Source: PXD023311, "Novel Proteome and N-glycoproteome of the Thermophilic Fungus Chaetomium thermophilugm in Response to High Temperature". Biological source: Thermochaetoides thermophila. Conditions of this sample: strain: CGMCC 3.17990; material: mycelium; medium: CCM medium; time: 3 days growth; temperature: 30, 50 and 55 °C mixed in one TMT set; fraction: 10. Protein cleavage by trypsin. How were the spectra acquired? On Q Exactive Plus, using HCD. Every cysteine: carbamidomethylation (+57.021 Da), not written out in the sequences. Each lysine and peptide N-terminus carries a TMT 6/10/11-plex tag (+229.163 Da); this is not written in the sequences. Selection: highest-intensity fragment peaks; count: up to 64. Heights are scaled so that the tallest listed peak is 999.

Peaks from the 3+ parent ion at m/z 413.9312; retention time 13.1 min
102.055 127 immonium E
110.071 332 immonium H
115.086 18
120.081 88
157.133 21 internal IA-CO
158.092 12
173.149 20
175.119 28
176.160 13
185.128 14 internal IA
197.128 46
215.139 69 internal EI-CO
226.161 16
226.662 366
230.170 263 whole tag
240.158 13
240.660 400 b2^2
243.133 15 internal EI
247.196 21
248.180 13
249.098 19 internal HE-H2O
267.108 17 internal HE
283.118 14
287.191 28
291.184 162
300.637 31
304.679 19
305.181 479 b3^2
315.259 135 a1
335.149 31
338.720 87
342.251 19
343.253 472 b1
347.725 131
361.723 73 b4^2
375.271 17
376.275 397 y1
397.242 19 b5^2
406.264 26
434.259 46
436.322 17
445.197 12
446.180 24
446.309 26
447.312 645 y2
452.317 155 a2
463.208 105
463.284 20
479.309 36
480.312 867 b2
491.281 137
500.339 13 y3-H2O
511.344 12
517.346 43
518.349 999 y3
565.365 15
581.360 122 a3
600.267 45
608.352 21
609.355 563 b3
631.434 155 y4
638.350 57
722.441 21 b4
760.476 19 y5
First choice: LHEIAAK, 99%
Modified residues: only the fixed ones; Formula: C51[13C]8H100N12[15N]2O14; Calculated mass: 1238.7753 Da; Bonds covered: 6 of 6; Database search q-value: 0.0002; Source protein: Major facilitator superfamily (MFS) profile domain-containing protein (CTHT_0033850, G0S5W4); Order not shown by the fragments: none